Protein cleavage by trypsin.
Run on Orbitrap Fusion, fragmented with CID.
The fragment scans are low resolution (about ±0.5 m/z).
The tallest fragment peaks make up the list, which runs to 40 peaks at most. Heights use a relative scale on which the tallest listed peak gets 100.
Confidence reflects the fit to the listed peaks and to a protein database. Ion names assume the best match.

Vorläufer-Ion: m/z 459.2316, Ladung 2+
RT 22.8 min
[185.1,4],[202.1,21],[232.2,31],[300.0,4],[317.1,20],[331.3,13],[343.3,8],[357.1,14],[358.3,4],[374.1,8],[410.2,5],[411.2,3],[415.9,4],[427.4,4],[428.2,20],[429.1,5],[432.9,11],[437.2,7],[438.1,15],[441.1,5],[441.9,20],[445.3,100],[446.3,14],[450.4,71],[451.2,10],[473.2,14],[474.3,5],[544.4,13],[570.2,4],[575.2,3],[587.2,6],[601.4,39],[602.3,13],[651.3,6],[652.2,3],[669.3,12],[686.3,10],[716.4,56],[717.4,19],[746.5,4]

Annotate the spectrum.
  185.1 b_2-17
  202.1 b_2
  232.2 y_2
  300.0 b_3-17
  317.1 b_3
  331.3 y_3
  357.1 b_4-17
  358.3 b_4-17 M+1
  374.1 b_4
  415.9 y_8^2+
  428.2 y_4-17
  429.1 y_4-17 M+1
  445.3 y_4
  446.3 y_4 M+1
  450.4 precursor-18^2+
  473.2 b_5
  474.3 b_5 M+1
  544.4 y_5
  570.2 b_6-17
  587.2 b_6
  601.4 y_6
  602.3 y_6 M+1
  669.3 b_7-17
  686.3 b_7
  716.4 y_7
  717.4 y_7 M+1

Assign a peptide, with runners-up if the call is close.
SNDGVNVGR 0.99

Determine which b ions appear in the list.
b2, b3, b4, b5, b6 and b7.

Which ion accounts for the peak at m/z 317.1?
The peak at m/z 317.1 comes from b_3, that is, the first 3 residues (SND), charge 1+.

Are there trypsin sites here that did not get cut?
Count: 0.